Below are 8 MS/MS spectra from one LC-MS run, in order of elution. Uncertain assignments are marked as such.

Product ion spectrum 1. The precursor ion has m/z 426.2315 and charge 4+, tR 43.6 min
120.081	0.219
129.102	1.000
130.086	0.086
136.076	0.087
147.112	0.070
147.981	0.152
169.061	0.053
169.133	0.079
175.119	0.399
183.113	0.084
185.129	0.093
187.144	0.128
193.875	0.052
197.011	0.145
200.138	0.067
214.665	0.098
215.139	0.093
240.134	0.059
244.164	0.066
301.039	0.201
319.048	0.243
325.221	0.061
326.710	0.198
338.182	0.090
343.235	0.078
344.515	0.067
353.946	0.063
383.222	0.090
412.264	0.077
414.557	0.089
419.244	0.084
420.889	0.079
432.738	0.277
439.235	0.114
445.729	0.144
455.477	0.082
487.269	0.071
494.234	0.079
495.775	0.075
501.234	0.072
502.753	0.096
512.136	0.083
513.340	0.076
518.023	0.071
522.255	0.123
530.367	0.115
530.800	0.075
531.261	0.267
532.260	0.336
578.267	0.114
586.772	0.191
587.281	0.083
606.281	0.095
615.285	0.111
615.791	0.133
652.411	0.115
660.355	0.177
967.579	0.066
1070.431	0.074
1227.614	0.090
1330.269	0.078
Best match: KITIGQGNTEKGHYR, 99%
What each peak is:
y1+	175.119
y4+	532.260
y9++	531.261
y10-NH3++	586.772
y5+	660.355
y7++	445.729
y11-NH3++ isotope	615.791
y9-H2O++	522.255
y11-NH3++	615.285
y8++	502.753
y2+	338.182
Y immonium	136.076
y8-NH3++	494.234
b3+	343.235
b5+	513.340
b3-H2O+	325.221

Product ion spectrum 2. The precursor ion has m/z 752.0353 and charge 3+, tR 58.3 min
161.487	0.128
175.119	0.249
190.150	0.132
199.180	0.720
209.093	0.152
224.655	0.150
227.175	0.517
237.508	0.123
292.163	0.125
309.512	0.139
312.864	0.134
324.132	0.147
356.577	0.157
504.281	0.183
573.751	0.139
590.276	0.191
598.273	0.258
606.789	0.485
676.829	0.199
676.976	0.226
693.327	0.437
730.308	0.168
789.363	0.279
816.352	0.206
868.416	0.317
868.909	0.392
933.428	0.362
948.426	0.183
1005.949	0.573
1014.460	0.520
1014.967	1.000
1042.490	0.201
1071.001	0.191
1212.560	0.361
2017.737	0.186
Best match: ILYEGTHLDPERKHNGSSSN, 90%
What each peak is:
y18++ isotope	1014.967
a2+	199.180
y18-NH3++	1005.949
y18++	1014.460
b2+	227.175
y11++	606.789
y11+	1212.560
y16++	868.416
y14++	789.363
y11-NH3++	598.273
y19++	1071.001

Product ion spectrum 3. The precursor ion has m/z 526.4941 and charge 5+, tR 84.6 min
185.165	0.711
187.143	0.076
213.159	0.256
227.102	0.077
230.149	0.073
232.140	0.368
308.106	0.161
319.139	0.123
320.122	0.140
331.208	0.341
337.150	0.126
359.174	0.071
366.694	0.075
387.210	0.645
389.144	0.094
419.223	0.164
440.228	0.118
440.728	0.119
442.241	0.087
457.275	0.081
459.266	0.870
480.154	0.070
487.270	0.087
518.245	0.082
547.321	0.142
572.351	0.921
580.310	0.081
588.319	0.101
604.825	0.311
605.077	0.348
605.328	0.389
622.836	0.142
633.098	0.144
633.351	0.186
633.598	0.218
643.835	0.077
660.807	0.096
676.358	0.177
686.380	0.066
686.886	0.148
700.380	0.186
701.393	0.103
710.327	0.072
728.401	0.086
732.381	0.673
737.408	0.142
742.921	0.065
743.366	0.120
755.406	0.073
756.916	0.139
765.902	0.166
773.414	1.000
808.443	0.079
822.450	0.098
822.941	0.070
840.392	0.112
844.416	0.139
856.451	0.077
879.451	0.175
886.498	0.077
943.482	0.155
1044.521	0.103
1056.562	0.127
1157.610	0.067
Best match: VLVERSAAETVTKGGIMLPEKSQGK, 90%
What each peak is:
y7+	773.414
a2+	185.165
y7++	387.210
b2+	213.159
y6+	676.358
y4+	419.223
y13++	686.886
y12++	622.836
y14++	737.408
y5+	547.321
b10+	1056.562
y14-H2O++	728.401
y8+	886.498
y7-H2O+	755.406
internal-GGIM	359.174

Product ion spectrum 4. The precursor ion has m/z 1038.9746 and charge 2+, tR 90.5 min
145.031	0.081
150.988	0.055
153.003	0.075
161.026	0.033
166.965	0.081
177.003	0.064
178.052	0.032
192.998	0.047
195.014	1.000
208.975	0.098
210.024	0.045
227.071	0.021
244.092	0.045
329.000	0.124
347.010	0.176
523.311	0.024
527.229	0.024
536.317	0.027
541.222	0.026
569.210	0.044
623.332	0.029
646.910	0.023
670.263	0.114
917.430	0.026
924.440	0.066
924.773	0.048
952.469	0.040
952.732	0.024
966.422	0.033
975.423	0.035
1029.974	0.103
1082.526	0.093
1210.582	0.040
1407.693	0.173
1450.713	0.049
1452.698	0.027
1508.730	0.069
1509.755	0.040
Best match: NEMGHTPLDYAREGEVMK, 60%
What each peak is:
y12+	1407.693
b6+	670.263
parent-H2O++	1029.974
y9+	1082.526
y13+	1508.730
b2+	244.092
b5+	569.210
y16++	917.430

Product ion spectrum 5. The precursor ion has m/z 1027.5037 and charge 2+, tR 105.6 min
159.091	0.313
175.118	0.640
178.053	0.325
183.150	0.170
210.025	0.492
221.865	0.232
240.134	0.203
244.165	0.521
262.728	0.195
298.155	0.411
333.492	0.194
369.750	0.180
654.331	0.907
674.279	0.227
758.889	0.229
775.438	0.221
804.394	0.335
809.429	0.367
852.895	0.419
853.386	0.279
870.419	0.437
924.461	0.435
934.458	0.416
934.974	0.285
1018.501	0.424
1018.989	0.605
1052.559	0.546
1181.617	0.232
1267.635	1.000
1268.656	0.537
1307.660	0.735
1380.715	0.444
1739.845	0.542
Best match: WKDEDISQKDMYNIIR, 99%
What each peak is:
y10+	1267.635
y1+	175.118
parent-NH3++	1018.989
y8+	1052.559
y14+	1739.845
y11+	1380.715
y14++	870.419
y7+	924.461
parent-H2O++	1018.501
y15++	934.458
b2-NH3+	298.155
y6+	809.429
y13-NH3++	804.394
W immonium	159.091
b5+	674.279

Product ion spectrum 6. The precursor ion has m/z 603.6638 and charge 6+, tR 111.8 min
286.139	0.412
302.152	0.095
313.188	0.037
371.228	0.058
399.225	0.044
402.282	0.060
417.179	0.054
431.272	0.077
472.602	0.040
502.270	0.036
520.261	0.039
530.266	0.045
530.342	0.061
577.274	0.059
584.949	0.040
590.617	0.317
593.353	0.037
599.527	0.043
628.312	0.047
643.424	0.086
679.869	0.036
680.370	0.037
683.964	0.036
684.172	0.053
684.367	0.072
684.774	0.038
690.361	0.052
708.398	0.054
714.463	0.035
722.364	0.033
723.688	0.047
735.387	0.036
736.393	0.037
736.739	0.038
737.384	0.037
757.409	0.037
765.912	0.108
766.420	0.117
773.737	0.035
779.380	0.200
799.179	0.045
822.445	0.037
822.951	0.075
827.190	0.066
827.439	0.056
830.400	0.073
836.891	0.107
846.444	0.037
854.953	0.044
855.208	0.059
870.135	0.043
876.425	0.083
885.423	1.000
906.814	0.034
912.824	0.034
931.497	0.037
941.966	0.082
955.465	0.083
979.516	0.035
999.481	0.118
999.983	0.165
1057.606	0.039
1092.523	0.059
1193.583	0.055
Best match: LAQLEEAKQASIQHIQNAIDTEKSQQALVQKR, 90%
What each peak is:
y13++ isotope	766.420
y13++	765.912
y5+	643.424
y3+	431.272
b6+	684.367
y4+	530.342
y12++	708.398
y12+++	472.602
y9+	1057.606
b7-H2O+	737.384
y13-NH3++	757.409
y14++	822.445
b3+	313.188
y10++	593.353
y19+++	736.393
y6+	714.463
Probably mixed in: IMGLDLPDGGHLTHGYMSDVKR/4 at m/z 603.80, with b3+ 302.152, y3+ 402.282, b5+ 530.266, y8+ 955.465, y9+ 1092.523

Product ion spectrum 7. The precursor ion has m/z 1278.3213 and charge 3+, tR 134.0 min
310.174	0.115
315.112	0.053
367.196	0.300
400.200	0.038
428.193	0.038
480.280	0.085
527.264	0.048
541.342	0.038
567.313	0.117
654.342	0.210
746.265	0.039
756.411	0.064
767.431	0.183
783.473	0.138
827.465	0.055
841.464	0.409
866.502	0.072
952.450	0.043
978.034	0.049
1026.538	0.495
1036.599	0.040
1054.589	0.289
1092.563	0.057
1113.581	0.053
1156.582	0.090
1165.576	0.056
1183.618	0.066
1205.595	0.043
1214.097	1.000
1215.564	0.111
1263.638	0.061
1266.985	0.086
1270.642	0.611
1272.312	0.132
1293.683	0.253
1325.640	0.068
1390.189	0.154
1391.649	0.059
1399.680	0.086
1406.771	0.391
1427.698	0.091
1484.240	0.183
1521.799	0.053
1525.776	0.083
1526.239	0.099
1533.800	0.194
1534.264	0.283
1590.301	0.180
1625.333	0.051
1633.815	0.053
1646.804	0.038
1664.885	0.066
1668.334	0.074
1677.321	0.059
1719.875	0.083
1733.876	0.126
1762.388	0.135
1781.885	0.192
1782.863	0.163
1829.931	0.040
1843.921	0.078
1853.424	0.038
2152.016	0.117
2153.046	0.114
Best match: LAVTRLEGVDEATRAVPTGDMEDLPC(cam)GLVLSSIGYK, 99%
What each peak is:
b23++	1214.097
b24++	1270.642
b20++	1026.538
b16++	841.464
y13+	1406.771
y3+	367.196
b10+	1054.589
y12+	1293.683
y6+	654.342
y16+	1781.885
b28++	1484.240
y7+	767.431
b30++	1590.301
y26++	1390.189
b7+	783.473
b34++	1762.388
parent-H2O+++	1272.312
b33++	1733.876
y5+	567.313
y20+	2152.016
y2+	310.174
b27++	1427.698
b22++	1156.582
y4+	480.280
b35++	1843.921
b32-H2O++	1668.334
y8+	866.502
y25++	1325.640
b16-NH3+	1664.885
b11+	1183.618
b14++	756.411
b32++	1677.321
internal-PC(cam)G	315.112
y14+	1521.799
b31++	1633.815
b31-NH3++	1625.333
internal-PC(cam)GLV	527.264
b23-NH3++	1205.595
y10+	1036.599
b5+	541.342
internal-LPC(cam)G	428.193
y31++	1646.804

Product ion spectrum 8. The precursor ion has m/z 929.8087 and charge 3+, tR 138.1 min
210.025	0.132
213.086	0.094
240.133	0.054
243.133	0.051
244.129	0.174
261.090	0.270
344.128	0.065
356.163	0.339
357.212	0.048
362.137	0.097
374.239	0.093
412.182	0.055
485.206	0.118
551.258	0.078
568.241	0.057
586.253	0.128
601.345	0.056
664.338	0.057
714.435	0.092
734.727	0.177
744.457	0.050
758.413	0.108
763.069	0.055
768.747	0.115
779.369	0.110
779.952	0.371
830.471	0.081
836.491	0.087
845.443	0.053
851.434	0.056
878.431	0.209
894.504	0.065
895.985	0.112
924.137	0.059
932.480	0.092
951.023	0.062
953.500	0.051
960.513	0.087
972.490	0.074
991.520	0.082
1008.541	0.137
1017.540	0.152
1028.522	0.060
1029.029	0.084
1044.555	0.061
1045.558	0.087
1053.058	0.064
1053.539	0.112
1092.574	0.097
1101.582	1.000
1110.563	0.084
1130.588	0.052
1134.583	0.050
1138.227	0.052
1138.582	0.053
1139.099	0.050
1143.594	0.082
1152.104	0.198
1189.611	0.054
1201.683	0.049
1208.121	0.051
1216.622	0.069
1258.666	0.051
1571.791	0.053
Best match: (pyro)-QLMETPANEMTPTRFAEIIEKNLK, 90%
What each peak is:
y19++	1101.582
y13++	779.952
b3+	356.163
internal-ME	261.090
y20++	1152.104
y17++	1017.540
y17-H2O++	1008.541
b5+	586.253
b4+	485.206
y15++	895.985
internal-MET	362.137
y19-H2O++	1092.574
y3+	374.239
y16++	960.513
y20-NH3++	1143.594
y14++	830.471
y21++	1216.622
internal-MET-H2O	344.128
y18++	1053.058
parent-NH3+++	924.137
b5-H2O+	568.241
internal-PANE	412.182
internal-EI	243.133
y21-NH3++	1208.121
y6+	744.457
y3-NH3+	357.212

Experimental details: The study covers Homo sapiens and Mus musculus. Protein digestion was performed with trypsin. The instrument used was Q Exactive.